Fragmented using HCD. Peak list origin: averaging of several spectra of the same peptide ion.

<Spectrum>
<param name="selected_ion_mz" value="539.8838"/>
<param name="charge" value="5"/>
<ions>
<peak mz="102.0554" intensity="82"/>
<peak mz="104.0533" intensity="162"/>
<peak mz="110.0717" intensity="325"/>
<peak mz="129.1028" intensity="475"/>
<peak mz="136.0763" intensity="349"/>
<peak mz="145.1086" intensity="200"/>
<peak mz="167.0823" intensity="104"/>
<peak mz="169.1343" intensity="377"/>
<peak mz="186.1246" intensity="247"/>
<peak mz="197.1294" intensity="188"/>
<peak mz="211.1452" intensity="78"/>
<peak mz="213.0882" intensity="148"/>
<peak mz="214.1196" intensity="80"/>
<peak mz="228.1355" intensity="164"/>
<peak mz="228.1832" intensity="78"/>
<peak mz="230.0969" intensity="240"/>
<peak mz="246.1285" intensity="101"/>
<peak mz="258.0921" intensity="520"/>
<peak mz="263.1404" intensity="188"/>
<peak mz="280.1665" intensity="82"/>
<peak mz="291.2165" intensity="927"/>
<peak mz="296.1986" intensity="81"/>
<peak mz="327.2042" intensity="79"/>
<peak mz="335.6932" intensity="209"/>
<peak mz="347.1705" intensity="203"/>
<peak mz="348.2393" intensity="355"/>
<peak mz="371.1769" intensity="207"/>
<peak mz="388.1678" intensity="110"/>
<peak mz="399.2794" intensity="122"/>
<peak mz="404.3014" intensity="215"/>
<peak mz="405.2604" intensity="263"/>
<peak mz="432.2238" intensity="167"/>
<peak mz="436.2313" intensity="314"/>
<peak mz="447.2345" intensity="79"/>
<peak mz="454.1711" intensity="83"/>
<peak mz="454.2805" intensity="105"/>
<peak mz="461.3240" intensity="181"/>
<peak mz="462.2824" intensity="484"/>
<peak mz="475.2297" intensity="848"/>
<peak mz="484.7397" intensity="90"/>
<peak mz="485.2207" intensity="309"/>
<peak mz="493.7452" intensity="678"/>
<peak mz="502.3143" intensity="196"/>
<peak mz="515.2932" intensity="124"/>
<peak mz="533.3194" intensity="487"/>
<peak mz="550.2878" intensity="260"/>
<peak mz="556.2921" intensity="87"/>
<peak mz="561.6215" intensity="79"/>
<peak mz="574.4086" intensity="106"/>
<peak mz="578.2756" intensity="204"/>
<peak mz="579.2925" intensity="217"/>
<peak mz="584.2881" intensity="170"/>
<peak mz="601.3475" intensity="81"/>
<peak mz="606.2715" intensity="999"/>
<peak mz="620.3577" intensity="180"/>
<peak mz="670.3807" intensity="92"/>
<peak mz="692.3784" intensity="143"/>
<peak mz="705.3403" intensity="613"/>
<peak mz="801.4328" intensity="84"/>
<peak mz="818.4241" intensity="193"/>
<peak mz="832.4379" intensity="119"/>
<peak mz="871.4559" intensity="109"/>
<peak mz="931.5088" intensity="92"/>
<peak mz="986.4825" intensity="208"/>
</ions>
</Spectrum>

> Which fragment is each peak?
  291.2165 y1 +K(itraq4)
  405.2604 y2 +N
  462.2824 y3 +G
  533.3194 y4 +A
  670.3807 y5 +H
  335.6932 y5²⁺
  871.4559 y8 +GGS
  436.2313 y8²⁺
  347.1705 b2 +(itraq4)-SD
  475.2297 b3 +Q
  606.2715 b4 +M
  705.3403 b5 +V
  818.4241 b6 +L
  484.7397 y9-NH3²⁺
  832.4379 y15-H2O²⁺
  447.2345 a3
  578.2756 a4
  169.1343 internal PV-CO
  186.1246 internal NV-CO
  197.1294 internal PV
  211.1452 internal LP
  214.1196 internal NV
  228.1355 internal LN
  230.0969 internal PC(cam)-CO
  258.0921 internal PC(cam)
  327.2042 internal LNV
  371.1769 internal PC(cam)L
  388.1678 internal C(cam)LN
  485.2207 internal PC(cam)LN
  584.2881 internal PC(cam)LNV
  104.0533 immonium M
  110.0717 immonium H
  145.1086 tag ion

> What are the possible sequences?
1) (itraq4)-SDQMVLPVPC(cam)LNVINGGSHAGNK(itraq4) (99%)